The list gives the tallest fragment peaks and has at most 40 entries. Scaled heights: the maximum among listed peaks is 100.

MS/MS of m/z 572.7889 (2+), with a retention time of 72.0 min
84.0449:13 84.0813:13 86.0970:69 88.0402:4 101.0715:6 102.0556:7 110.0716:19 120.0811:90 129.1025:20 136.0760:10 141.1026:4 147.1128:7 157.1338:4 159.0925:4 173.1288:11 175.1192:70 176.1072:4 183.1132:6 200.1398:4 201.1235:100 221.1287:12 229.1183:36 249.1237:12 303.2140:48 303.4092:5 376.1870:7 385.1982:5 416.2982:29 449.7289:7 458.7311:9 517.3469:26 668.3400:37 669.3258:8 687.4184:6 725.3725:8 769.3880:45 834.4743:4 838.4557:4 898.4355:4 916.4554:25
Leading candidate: DLFTC[+47.9847]TIKR (prob. 0.90)
Formula: C48H81N13O17S
Monoisotopic mass: 1143.5594 Da
Matched peaks: 84.0813 (imm(K-NH3)) | 86.0970 (imm(L/I)) | 88.0402 (a(1)) | 120.0811 (imm(F)) | 175.1192 (y(1)) | 201.1235 (a(2)) | 221.1287 (int FT-CO) | 229.1183 (b(2)) | 249.1237 (int FT) | 303.2140 (y(2)) | 376.1870 (b(3)) | 385.1982 (y(6)^2) | 416.2982 (y(3)) | 449.7289 (y(7)-H2O^2) | 458.7311 (y(7)^2) | 517.3469 (y(4)) | 668.3400 (y(5)) | 769.3880 (y(6)) | 916.4554 (y(7))

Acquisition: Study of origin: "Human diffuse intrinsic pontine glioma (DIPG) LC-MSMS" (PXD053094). This one is from Homo sapiens. Sample details: material: anti-Flag immunoprecipitate from whole-cell lysate; extract: Flag affinity pull-down, SDS-PAGE gel bands. Digestion of the proteins employed trypsin. Fragmentation was carried out by HCD, with Q Exactive HF as the instrument.